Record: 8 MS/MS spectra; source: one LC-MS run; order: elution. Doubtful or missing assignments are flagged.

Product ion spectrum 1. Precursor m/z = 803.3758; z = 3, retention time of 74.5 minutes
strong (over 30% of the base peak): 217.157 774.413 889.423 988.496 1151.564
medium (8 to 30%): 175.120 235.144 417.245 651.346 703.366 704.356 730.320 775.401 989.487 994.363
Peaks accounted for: 175.120 y1, 417.245 y3, 703.366 y6, 730.320 b8, 774.413 y7, 889.423 y8, 988.496 y9, 1151.564 y10
Best candidate: SGNPSMGVGAGN(+0.98)GAVYVDATANLER (uncertain)

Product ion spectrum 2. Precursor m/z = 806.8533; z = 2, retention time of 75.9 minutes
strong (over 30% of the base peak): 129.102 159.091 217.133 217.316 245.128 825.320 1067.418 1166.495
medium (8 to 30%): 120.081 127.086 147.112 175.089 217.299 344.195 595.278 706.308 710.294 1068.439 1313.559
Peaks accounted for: 120.081 imm(F), 129.102 y1-H2O, 147.112 y1, 175.089 a2, 344.195 PFV internal, 595.278 y5, 710.294 y6, 825.320 y7, 1067.418 y9, 1166.495 y10, 1313.559 y11
Best candidate: AMPFVNQN(+0.98)DDDAFK (probable)

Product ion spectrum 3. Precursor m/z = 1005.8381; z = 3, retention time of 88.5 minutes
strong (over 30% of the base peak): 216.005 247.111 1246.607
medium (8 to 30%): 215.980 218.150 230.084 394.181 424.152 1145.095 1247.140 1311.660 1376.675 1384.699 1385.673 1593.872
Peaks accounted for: 218.150 y2, 247.111 b2, 394.181 b3, 424.152 M(+15.99)FE internal, 1145.095 y20^2, 1247.140 y22^2, 1311.660 y23^2, 1376.675 y24-NH3^2, 1593.872 y14
Best candidate: VM(+15.99)FEGFSN(+0.98)FQAFATKKEEYTNVVIAK (outside chance) or VM(+15.99)FEGFSNFQAFATKKEEYTNVVIAK via the M+1 peak (outside chance) or VM(+15.99)FEGFSNFQAFATKKEEYTN(+0.98)VVIAK (outside chance) or VM(+15.99)FEGFSNFQ(+0.98)AFATKKEEYTNVVIAK (outside chance)
A deamidated peptide is hard to tell from a heavier isotope of the unmodified one.

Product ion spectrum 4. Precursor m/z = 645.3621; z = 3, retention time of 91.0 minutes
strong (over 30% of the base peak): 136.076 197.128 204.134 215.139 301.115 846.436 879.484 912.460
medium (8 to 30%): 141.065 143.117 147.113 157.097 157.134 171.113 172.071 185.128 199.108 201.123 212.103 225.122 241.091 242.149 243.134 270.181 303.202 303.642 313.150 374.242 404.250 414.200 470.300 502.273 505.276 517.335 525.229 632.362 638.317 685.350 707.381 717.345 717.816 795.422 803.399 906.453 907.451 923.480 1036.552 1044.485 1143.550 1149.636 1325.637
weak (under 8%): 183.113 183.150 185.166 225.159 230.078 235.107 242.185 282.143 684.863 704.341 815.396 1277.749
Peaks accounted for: 136.076 imm(Y), 147.113 y1, 157.097 VG internal, 157.134 IA-CO internal, 183.113 TV-H2O internal, 185.128 IA internal, 201.123 TV internal, 204.134 y2, 215.139 a2, 225.122 b2-H2O, 230.078 ND internal, 242.149 IQ internal, 242.185 LK internal, 243.134 b2, 301.115 AND internal, 303.202 y3, 404.250 y4, 414.200 IAND internal, 470.300 DLKL internal, 517.335 y5, 525.229 b5-H2O, 632.362 y6, 638.317 b6-H2O, 795.422 y7, 879.484 b8-H2O, 906.453 y8-NH3, 907.451 y8-NH3 13C, 923.480 y8, 1036.552 y9, 1149.636 y10, 1277.749 y11
Best candidate: EIANDLKLIQYDITVGK via the M+1 peak (secure)

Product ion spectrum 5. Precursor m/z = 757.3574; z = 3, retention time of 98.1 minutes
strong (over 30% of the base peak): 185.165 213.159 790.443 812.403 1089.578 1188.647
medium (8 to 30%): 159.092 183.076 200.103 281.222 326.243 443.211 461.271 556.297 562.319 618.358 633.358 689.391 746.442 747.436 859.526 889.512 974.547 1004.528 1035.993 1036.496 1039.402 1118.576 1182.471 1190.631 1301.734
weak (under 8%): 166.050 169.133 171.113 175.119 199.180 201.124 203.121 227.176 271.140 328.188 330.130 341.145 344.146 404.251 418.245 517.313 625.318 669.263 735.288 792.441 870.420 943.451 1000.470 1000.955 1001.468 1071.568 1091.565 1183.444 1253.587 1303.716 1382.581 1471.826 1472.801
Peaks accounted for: 175.119 y1, 183.076 b2-NH3, 200.103 b2, 271.140 b3, 418.245 y4, 517.313 y5, 618.358 y6, 689.391 y7, 790.443 y8, 812.403 y16^2, 889.512 y9, 943.451 y18^2, 1000.470 y19^2, 1004.528 y10, 1035.993 y20^2, 1036.496 y20^2 13C, 1039.402 b10, 1118.576 y11
Best candidate: AQANFDPASDINDVTATVSGVR, carrying a sodium ion in place of a proton (+21.982 Da) at an undetermined site (probable)

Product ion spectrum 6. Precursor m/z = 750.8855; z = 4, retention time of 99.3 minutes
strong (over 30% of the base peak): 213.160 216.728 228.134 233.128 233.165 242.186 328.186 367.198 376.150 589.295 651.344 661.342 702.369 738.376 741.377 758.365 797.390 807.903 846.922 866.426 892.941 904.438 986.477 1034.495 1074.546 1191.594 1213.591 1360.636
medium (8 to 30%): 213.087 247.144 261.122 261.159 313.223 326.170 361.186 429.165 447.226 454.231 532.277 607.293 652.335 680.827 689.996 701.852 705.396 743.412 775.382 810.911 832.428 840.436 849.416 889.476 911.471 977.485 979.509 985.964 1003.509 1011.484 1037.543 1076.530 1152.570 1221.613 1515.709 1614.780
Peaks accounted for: 228.134 VAG internal, 242.186 b2, 261.159 b5-H2O^2, 313.223 b3, 361.186 y7-NH3^2, 367.198 y3, 607.293 y11^2, 651.344 y6, 680.827 y12^2, 738.376 y7, 741.377 b7, 810.911 y14^2, 840.436 b8, 849.416 y8-NH3, 866.426 y8, 911.471 b9, 979.509 y9, 1011.484 b19^2, 1213.591 y11, 1360.636 y12
Best candidate: IKAPESDVAGQANVFIFPDLQSGNIGYK plus a sodium ion in place of a proton (+21.982 Da), site not determined (uncertain)

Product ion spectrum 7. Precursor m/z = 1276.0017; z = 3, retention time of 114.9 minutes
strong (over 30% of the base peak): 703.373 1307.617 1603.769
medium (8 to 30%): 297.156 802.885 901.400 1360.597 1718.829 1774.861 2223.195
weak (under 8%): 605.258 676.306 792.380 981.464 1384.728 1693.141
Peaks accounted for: 297.156 PQA internal, 605.258 PTQYD internal, 703.373 y6, 981.464 y8, 1307.617 y11, 1603.769 y14
Best candidate: SYYGKDLKDLSIAQLATLAGIPQAPTQYDPYAQPK via the M+1 peak (uncertain)

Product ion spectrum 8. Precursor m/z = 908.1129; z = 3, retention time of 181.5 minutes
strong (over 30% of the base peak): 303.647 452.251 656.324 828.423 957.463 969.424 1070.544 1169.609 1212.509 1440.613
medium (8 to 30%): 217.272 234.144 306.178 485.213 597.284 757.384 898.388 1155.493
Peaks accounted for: no assignments
Best candidate: no confident match

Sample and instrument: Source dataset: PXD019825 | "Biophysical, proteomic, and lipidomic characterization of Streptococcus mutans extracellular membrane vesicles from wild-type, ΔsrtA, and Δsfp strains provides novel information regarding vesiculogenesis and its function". Sample: Streptococcus mutans serotype C. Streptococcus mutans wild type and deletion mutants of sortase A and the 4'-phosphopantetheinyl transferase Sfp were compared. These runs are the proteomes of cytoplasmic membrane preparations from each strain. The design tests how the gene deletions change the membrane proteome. Recorded for this sample: material: cytoplasmic membrane; medium: Terleckyj defined medium; genotype: sfp deletion. Digestion of the proteins employed trypsin. The instrument used was Q Exactive HF.